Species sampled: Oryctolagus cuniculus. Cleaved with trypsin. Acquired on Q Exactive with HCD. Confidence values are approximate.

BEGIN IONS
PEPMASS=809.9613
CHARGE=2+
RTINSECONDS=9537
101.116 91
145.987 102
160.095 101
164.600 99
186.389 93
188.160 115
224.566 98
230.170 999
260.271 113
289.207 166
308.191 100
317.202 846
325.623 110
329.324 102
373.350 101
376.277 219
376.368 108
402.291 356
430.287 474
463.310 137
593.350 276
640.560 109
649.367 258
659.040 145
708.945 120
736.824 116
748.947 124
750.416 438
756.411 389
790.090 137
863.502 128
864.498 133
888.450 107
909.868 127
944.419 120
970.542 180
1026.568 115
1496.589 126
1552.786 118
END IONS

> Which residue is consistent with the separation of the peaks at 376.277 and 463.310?
Gap of 87.033 observed, consistent with residue mass 87.032 for serine (S).

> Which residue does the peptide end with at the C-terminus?
Lysine [K].

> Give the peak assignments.
376.277	y1 +K[+229.1629]
463.310	y2 +S
649.367	y4 +GE
750.416	y5 +T
863.502	y6 +I
1026.568	y7 +Y
317.202	b1 +[+229.1629]-S
430.287	b2 +I
593.350	b3 +Y
756.411	b4 +Y
970.542	b6 +IT
289.207	a1
402.291	a2
230.170	cleaved tag
864.498	y6 M+1

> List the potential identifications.
[+229.1629]-SIYYITGESK[+229.1629] (confident)

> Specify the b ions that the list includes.
b1, b2, b3, b4 and b6.

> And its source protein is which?
Heat shock protein HSP 90-beta (HSP90AB1, P30947), residues 484 to 493; it is shared, with other genes numbering 1.

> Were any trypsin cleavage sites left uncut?
None were missed.

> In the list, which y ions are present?
y1, y2, y4, y5, y6 and y7.